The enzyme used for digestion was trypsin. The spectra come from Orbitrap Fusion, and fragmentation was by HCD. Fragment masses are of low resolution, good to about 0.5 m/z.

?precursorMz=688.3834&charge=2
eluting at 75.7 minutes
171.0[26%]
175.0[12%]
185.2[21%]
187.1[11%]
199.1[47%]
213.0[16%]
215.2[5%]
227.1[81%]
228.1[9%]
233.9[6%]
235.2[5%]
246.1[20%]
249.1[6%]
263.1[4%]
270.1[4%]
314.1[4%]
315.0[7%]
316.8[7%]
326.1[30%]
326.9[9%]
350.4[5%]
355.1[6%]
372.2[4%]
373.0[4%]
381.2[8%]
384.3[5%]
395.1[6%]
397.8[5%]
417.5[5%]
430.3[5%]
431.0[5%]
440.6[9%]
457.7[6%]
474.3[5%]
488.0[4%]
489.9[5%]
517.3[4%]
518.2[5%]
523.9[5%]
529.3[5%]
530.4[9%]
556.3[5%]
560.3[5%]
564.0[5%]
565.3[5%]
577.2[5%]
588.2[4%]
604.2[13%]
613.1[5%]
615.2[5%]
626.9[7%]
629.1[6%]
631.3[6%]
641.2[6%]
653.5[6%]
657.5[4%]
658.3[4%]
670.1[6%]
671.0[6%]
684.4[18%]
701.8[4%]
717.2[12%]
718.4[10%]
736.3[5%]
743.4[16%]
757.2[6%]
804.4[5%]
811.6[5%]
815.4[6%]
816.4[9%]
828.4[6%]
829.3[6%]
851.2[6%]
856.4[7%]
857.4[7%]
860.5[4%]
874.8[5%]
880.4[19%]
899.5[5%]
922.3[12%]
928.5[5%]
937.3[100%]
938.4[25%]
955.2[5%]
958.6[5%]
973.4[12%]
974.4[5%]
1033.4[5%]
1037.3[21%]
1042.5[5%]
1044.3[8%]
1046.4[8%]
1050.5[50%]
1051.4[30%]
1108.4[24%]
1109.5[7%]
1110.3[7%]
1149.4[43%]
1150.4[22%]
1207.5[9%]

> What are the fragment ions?
175.0 -> y(1), 199.1 -> a(2), 227.1 -> b(2), 246.1 -> y(2), 326.1 -> b(3), 440.6 -> y(7)++, 604.2 -> y(5), 717.2 -> y(6), 880.4 -> y(7), 937.3 -> y(8), 938.4 -> y(8) M+1, 1033.4 -> y(9)-NH3, 1050.5 -> y(9), 1051.4 -> y(9) M+1, 1149.4 -> y(10), 1150.4 -> y(10) M+1

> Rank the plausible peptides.
#1 IIVLGYINEDAR	99%

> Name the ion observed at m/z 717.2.
The ion observed at m/z 717.2 is y(6). It represents the last 6 residues (INEDAR), charge 1+.